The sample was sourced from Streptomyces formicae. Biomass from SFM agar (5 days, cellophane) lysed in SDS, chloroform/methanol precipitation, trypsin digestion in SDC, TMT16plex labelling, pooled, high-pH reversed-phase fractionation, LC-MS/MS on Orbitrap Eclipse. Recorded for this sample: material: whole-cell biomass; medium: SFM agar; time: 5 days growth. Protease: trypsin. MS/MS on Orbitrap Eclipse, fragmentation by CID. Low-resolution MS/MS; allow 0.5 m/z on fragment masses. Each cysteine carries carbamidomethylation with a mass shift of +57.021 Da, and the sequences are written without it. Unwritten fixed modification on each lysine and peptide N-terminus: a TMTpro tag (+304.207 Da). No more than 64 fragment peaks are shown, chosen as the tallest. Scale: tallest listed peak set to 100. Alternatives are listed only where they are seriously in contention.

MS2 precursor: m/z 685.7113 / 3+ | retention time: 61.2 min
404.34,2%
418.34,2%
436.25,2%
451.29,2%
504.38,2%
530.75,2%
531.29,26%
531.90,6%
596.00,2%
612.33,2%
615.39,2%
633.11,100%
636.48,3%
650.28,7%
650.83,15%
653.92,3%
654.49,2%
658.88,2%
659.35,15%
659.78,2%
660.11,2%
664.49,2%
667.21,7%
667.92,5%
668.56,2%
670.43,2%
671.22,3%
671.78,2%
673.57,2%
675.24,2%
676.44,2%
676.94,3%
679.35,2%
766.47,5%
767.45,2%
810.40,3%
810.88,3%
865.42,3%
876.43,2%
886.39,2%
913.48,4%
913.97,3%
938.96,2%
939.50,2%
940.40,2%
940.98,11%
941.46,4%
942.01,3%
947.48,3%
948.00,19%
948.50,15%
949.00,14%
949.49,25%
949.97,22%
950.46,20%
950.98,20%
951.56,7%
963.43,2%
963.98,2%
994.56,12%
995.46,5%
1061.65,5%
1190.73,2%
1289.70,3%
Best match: MCAVVEPEKVER
Match probability: 0.99
Could also be: none close
Mods: only the fixed ones
Formula: C76[13C]14H153N19[15N]4O26S2
Precursor mass error: -1.4 ppm
Backbone bonds with an ion: 8 of 11
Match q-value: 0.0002
Protein's organism: Streptomyces formicae
Observed mass: 2054.112 Da
Order taken from the database: C2-A3, P7-E8, K9-V10
Explained peaks:
418.34 → y4^2
531.29 → y6^2
596.00 → y7^2
667.21 → b3
766.47 → b4
767.45 → b4 13C
810.40 → y11^2
865.42 → b5
876.43 → b10^2
940.98 → b11^2
994.56 → b6
995.46 → b6 13C
1061.65 → y6
1190.73 → y7
1289.70 → y8